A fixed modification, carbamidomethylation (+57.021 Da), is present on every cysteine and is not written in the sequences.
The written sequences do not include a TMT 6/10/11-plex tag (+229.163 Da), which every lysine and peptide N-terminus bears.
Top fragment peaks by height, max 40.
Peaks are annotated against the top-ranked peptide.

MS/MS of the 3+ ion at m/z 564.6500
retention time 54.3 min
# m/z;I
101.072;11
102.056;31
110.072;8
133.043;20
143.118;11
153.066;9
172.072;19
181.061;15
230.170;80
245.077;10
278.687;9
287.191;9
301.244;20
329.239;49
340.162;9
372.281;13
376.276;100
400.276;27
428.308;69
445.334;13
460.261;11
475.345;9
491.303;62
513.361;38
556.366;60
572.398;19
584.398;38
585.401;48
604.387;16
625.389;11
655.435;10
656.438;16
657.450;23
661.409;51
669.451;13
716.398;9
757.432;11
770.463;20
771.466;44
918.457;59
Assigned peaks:
101.072 → Imm-Q
133.043 → Imm-C(cam)
230.170 → cleaved tag
301.244 → a1
329.239 → b1
376.276 → y1
428.308 → b2
491.303 → y2
556.366 → b3
604.387 → y3
661.409 → y4
716.398 → b4
918.457 → b6
Top hit: VVQCSDLGLDK (90%)
Formula: C67[13C]8H128N16[15N]2O23S | Calculated mass: 1690.9330 Da | Mass error: -2.8 ppm | Intensity explained: 55% | Source protein: Decorin (Dcn, P28654) | Location: 59-69 | Neutral mass: 1690.928 Da | Residues the ladder does not order: S5-D6

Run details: Organism of origin: Mus musculus. Proteomics of mouse muscle with chronic mTORC1 stimulation through muscle-specific Tsc1 deletion, with or without PKB/Akt stimulation, compared with controls. The study tests how mTORC1 drives ubiquitin-proteasome system stimulation and muscle atrophy. Sample details: material: skeletal muscle. Protein cleavage by trypsin. What were the spectra measured on? Q Exactive HF.